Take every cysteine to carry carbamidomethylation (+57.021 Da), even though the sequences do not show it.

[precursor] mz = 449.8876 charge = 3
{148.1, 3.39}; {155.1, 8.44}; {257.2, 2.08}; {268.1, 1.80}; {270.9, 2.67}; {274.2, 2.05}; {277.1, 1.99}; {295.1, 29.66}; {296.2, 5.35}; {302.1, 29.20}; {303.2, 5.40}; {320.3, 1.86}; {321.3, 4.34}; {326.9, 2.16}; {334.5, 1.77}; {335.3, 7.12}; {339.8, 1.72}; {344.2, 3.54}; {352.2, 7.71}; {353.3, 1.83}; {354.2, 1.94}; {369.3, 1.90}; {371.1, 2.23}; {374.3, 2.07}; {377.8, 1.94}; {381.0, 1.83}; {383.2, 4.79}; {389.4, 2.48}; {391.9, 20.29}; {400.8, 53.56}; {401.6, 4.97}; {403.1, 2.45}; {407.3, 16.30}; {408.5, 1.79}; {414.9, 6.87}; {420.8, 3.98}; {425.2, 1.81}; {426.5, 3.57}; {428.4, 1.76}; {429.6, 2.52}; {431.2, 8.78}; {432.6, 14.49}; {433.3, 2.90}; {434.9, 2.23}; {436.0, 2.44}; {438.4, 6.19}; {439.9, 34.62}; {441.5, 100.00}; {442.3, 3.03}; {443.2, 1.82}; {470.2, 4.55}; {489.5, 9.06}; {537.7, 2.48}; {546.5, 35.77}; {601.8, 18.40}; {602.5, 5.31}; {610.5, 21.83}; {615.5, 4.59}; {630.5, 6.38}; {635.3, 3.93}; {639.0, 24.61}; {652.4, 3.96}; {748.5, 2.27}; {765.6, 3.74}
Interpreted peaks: 257.2 is b3; 371.1 is b4; 389.4 is y6 2+; 431.2 is y7-NH3 2+ or y7-H2O 2+; 439.9 is y7 2+; 470.2 is b5; 489.5 is y8 2+; 546.5 is y9 2+; 610.5 is y10 2+; 639.0 is y11 2+
Peptide call: AGQNVTQMHYAK [almost certain, 99%]
Formula: C57H90N18O18S
Theoretical neutral mass: 1346.6401 Da
Source protein: Phosphomethylpyrimidine synthase (thiC, P45740)
Position in protein: 128-139
Protein's organism: Bacillus subtilis
Stretches of unproven order: Q7-K12

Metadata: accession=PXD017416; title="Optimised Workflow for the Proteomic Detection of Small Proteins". The sample material stems from Bacillus subtilis subsp. subtilis str. 168. Recorded for this sample: strain: 168 trp+; material: cells (intracellular proteins); extract: Lys-C digest; method: LTQ Orbitrap Elite, CID. Peptide fragmentation: CID. Low-resolution MS/MS; allow 0.5 m/z on fragment masses.